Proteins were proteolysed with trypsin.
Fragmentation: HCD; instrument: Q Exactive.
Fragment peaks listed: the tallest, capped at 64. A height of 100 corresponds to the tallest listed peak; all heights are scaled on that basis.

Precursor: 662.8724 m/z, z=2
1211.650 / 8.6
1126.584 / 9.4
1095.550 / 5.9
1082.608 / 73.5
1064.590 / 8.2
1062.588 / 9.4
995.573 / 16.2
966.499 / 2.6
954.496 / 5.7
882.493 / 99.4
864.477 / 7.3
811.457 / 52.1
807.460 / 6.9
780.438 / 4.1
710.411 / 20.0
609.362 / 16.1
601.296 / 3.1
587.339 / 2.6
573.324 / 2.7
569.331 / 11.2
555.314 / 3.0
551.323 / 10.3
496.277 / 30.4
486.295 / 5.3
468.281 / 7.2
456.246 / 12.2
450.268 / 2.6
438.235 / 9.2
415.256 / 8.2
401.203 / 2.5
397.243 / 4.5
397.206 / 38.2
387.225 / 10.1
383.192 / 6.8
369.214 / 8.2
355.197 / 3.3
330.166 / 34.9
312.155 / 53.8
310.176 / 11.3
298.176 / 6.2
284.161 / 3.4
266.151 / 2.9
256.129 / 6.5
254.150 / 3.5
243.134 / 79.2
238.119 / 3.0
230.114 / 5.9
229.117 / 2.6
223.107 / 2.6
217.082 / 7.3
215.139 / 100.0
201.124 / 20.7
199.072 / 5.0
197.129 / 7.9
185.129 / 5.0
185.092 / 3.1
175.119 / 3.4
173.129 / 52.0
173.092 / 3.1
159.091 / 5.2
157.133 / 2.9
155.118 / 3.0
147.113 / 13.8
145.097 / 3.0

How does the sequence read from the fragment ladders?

The precursor, m/z 662.8724 with charge state 2+, has neutral mass 1323.730 Da.

The y ladder begins at 19.018 (water plus a proton) and is read from the C-terminus:
y1 147.113: +128.095 = K
y2 310.176: +163.063 = Y
y3 397.206: +87.030 = S
y4 496.277: +99.071 = V
y5 609.362: +113.085 = L/I
y6 710.411: +101.049 = T
y7 811.457: +101.046 = T
y8 882.493: +71.036 = A
y9 995.573: +113.080 = L/I
y10 1082.608: +87.035 = S
y11 1211.650: +129.042 = E
From the last y ion up to MH+: 113.09 = L/I

For the b series, read from the N-terminus and start from a proton (1.007):
b2 243.134: +242.127 = a gap (could be E + L/I, or K + N, in either order)
b3 330.166: +87.032 = S

The spectrum matches LESIATTLVSYK, whose calculated mass is 1323.729 Da. The mass differences alone cannot distinguish L from I.

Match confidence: almost certain
Annotated peaks: AT-CO internal 145.10 | y1 147.11 | IA-CO internal 157.13 | AT internal 173.09 | SI-CO internal 173.13 | IA internal 185.13 | ES-H2O internal 199.07 | SI internal 201.12 | a2 215.14 | ES internal 217.08 | b2 243.13 | y2 310.18 | b3-H2O 312.16 | b3 330.17 | IATT internal 387.23 | y3 397.21 | ESIA internal 401.20 | TTLV internal 415.26 | y4 496.28 | y5 609.36 | y6 710.41 | y7 811.46 | y8-H2O 864.48 | y8 882.49 | y9 995.57 | y10-H2O 1064.59 | y10 1082.61 | y11 1211.65